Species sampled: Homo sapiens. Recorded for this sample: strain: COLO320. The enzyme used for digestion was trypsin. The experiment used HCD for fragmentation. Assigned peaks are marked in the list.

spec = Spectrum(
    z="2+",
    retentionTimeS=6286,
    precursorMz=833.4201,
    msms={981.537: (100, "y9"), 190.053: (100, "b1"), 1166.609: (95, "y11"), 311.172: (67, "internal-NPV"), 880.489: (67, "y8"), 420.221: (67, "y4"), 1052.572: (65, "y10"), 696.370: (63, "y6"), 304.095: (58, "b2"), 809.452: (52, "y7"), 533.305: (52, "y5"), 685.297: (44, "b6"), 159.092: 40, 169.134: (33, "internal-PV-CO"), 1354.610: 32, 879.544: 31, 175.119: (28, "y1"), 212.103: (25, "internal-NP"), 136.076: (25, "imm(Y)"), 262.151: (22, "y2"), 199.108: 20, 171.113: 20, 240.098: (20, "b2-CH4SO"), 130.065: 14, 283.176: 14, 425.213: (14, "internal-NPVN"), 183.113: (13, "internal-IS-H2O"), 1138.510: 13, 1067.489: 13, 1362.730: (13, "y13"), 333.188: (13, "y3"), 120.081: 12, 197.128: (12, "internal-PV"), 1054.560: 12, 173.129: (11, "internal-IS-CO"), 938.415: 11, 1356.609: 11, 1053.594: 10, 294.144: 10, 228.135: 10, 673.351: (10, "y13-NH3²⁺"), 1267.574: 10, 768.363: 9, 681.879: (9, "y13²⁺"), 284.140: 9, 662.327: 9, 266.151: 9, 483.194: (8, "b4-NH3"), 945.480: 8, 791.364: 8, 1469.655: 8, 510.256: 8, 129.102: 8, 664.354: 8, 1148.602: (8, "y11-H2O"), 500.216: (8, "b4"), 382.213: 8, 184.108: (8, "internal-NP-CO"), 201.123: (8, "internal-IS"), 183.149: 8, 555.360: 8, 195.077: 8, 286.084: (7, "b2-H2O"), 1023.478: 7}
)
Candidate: (ac)-M(ox)NPVNATALYISASR
Confidence in the match: 0.99
Next best: none
Theoretical neutral mass: 1664.8192 Da | Error: +3.9 ppm | Intensity explained: 74% | Bonds covered: 13 of 14 | Protein: E3 ubiquitin-protein ligase MSL2 (MSL2, Q9HCI7) | Observed mass: 1664.826 Da | Residues the ladder does not order: P3-V4